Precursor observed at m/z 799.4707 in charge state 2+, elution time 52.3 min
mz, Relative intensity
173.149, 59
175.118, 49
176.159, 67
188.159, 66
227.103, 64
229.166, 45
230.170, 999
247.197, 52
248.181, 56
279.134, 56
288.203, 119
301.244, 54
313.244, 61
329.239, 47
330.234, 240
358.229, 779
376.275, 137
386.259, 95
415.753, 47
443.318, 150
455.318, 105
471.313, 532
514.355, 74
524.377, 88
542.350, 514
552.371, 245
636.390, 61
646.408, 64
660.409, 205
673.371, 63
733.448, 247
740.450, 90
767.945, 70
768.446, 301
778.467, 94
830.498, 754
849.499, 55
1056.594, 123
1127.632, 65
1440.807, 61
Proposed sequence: [+229.1629]-QIAPEPPK[+229.1629]PY - 99%
Mods: a TMT 6/10/11-plex tag on the N-terminus and a TMT 6/10/11-plex tag on K8
Error: -0.8 ppm
Intensity explained: 81%
Backbone bonds with an ion: 7 of 9
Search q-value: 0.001
Source protein: Serine/arginine repetitive matrix protein 2 (Srrm2, Q8BTI8)
Organism: Mus musculus
Cleavage: one end was not made by the enzyme
Stretches of unproven order: P4-E5, P9-Y10
Interpreted peaks: 230.170 = cleaved tag | 358.229 = b1 | 830.498 = y5 | 471.313 = b2 | 542.350 = b3 | 768.446 = b5 | 733.448 = y4 | 552.371 = int PPK[+229.1629] | 330.234 = a1 | 660.409 = b8²⁺ | 443.318 = a2 | 1056.594 = y7 | 455.318 = int PK[+229.1629] | 778.467 = int PEPPK[+229.1629] | 740.450 = a5 | 514.355 = a3 | 1127.632 = y8 | 227.103 = int PE | 636.390 = y3 | 279.134 = y2 | 415.753 = y5²⁺

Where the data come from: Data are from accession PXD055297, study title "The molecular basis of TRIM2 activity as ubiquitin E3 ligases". Species in the dataset: Homo sapiens and Mus musculus. Recorded for this sample: method: TMT isobaric labelling, high pH reversed-phase fractionation, nanoLC-MS/MS DDA; fraction: fraction 11. Proteins were proteolysed with trypsin. Precursor fragmentation: HCD.